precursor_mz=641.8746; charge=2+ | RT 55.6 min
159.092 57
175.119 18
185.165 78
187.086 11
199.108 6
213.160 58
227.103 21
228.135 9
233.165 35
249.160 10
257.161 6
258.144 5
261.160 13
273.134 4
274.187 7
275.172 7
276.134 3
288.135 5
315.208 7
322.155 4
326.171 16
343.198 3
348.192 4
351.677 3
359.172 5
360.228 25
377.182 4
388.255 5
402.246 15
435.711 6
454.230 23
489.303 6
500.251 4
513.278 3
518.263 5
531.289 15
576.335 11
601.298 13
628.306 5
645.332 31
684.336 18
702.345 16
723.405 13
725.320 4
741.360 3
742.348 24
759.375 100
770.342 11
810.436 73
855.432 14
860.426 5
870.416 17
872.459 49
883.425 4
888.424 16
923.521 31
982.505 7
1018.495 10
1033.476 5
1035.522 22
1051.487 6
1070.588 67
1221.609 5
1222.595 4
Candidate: VIFISFSTLQK
Confidence: 99%
Other candidates: none in contention
PTMs: none
Formula: C62H99N13O16
Theoretical neutral mass: 1281.7333 Da
Precursor error: +1.1 ppm
Intensity explained: 36%
Backbone bonds with an ion: 8 of 10
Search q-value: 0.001
What each peak is: 185.165 [a2]; 213.160 [b2]; 257.161 [y2-H2O]; 258.144 [y2-NH3]; 275.172 [y2]; 343.198 [internal-TLQ]; 348.192 [internal-FIS]; 360.228 [b3]; 388.255 [y3]; 489.303 [y4]; 576.335 [y5]; 723.405 [y6]; 810.436 [y7]; 923.521 [y8]; 1070.588 [y9]

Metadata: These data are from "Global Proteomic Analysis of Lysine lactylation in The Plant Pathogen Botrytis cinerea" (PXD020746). The proteins were cleaved with trypsin. Measured on Q Exactive HF (HCD).